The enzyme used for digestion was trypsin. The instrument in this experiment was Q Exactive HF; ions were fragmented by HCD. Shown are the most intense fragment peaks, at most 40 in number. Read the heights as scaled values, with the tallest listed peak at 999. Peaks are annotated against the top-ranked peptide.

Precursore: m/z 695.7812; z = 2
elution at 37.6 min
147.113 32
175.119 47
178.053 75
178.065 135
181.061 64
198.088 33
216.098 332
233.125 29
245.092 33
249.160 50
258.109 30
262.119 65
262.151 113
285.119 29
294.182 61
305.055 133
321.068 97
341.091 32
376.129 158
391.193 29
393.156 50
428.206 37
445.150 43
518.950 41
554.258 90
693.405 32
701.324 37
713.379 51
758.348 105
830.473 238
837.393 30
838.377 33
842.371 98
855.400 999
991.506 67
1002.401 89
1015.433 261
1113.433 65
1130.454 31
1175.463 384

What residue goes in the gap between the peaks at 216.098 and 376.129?
Delta = 160.031; match: cysteine (C) with carbamidomethylation (residue mass 160.031).

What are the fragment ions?
175.119 = y1, 198.088 = b2-H2O, 216.098 = b2, 262.151 = y2, 321.068 = internal C[+57.0215]C[+57.0215], 376.129 = b3, 391.193 = y3, 428.206 = y7^2+, 554.258 = y4, 701.324 = y5, 758.348 = y6, 837.393 = y7-H2O, 838.377 = y7-NH3, 855.400 = y7, 1015.433 = y8, 1175.463 = y9

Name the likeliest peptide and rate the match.
SQC[+57.0215]C[+57.0215]PGFYESR (0.99)

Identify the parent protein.
Multiple epidermal growth factor-like domains protein 10 (Megf10, Q6DIB5), residues 92 to 102.

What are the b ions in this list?
b2 and b3.